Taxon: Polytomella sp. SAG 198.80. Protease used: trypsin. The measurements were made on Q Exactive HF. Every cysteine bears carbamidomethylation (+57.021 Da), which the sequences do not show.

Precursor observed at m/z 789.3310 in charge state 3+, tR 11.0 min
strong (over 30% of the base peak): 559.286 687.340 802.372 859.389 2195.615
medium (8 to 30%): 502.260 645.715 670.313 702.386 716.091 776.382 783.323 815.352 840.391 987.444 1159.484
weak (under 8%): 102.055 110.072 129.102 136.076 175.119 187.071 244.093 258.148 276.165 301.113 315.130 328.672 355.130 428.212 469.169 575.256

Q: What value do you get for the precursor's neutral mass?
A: The expression (m/z − 1.00728) × 3 evaluates to 2364.971 Da.

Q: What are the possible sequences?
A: AENLM[+15.9949]M[+15.9949]QGGGGEGDQGDQGPETR
Estimated probability: 90%

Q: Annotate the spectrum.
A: imm E (102.055) | y1 (175.119) | internal GE (187.071) | internal EN (244.093) | y2 (276.165) | internal GDQ (301.113) | b3 (315.130) | b4 (428.212) | y4 (502.260) | y5 (559.286) | b5 (575.256) | y6-NH3 (670.313) | y6 (687.340) | precursor-H2O 3+ (783.323) | y7 (802.372) | y8 (859.389) | y9 (987.444) | y11 (1159.484)

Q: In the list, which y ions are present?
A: y1, y2, y4, y5, y6, y7, y8, y9 and y11.